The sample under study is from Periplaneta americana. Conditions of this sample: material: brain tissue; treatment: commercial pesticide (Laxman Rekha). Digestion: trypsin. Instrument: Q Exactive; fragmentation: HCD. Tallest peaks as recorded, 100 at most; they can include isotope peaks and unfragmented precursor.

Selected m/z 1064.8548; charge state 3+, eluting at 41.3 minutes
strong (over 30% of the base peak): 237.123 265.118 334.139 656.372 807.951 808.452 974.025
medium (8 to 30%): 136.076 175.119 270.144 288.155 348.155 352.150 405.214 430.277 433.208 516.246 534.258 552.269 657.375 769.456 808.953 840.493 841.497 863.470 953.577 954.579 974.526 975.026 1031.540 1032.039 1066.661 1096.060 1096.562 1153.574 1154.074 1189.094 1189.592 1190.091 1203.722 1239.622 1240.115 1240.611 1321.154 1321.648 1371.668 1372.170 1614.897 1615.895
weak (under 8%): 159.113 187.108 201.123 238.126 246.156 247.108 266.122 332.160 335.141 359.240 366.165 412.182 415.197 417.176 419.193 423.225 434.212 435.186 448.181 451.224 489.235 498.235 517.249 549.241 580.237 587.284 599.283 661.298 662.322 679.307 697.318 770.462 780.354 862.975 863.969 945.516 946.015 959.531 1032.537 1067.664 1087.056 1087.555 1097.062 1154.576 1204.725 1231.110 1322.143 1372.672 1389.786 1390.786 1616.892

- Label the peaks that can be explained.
  175.119 (y1) | 246.156 (y2) | 359.240 (y3) | 430.277 (y4) | 656.372 (y6) | 769.456 (y7) | 840.493 (y8) | 953.577 (y9) | 1066.661 (y10) | 1203.722 (y11) | 1389.786 (y13) | 1614.897 (y15) | 807.951 (y15 2+) | 945.516 (y17 2+) | 974.025 (y18 2+) | 1031.540 (y19 2+) | 1096.060 (y20 2+) | 1153.574 (y21 2+) | 1189.094 (y22 2+) | 1239.622 (y23 2+) | 1321.154 (y24 2+) | 1371.668 (y25 2+) | 265.118 (b2) | 352.150 (b3) | 552.269 (b5) | 862.975 (y16-H2O 2+) | 863.470 (y16-NH3 2+) | 1087.056 (y20-H2O 2+) | 1231.110 (y23-NH3 2+) | 247.108 (b2-H2O) | 334.139 (b3-H2O) | 433.208 (b4-H2O) | 534.258 (b5-H2O) | 697.318 (b6-H2O) | 237.123 (a2) | 159.113 (internal SV-CO) | 187.108 (internal SV) | 201.123 (internal VT) | 270.144 (internal SVT-H2O) | 288.155 (internal SVT) | 348.155 (internal TYT-H2O) | 366.165 (internal TYT) | 412.182 (internal PQGE) | 448.181 (internal N[Deamidated]GFQ) | 549.241 (internal PQGEH) | 662.322 (internal PQGEHL) | 136.076 (imm. Y) | 238.126 (a2 isotope) | 266.122 (b2 isotope) | 335.141 (b3-H2O isotope) | 434.212 (b4-H2O isotope) | 657.375 (y6 isotope) | 770.462 (y7 isotope) | 808.452 (y15 2+ isotope) | 808.953 (y15 2+ 2nd isotope) | 841.497 (y8 isotope) | 863.969 (y16-NH3 2+ isotope) | 946.015 (y17 2+ isotope) | 954.579 (y9 isotope) | 974.526 (y18 2+ isotope) | 975.026 (y18 2+ 2nd isotope) | 1032.039 (y19 2+ isotope) | 1032.537 (y19 2+ 2nd isotope) | 1067.664 (y10 isotope) | 1087.555 (y20-H2O 2+ isotope) | 1096.562 (y20 2+ isotope) | 1097.062 (y20 2+ 2nd isotope) | 1154.074 (y21 2+ isotope) | 1154.576 (y21 2+ 2nd isotope) | 1189.592 (y22 2+ isotope) | 1190.091 (y22 2+ 2nd isotope) | 1204.725 (y11 isotope) | 1240.115 (y23 2+ isotope) | 1240.611 (y23 2+ 2nd isotope) | 1321.648 (y24 2+ isotope) | 1322.143 (y24 2+ 2nd isotope) | 1372.170 (y25 2+ isotope) | 1372.672 (y25 2+ 2nd isotope) | 1390.786 (y13 isotope) | 1615.895 (y15 isotope) | 1616.892 (y15 2nd isotope)

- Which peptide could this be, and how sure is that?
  {"TYSVTYTADEN[Deamidated]GFQPQGEHLLAIPEAIAR": "99%"}

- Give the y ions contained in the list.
  y1, y2, y3, y4, y6, y7, y8, y9, y10, y11, y13, y15, y17, y18, y19, y20, y21, y22, y23, y24 and y25.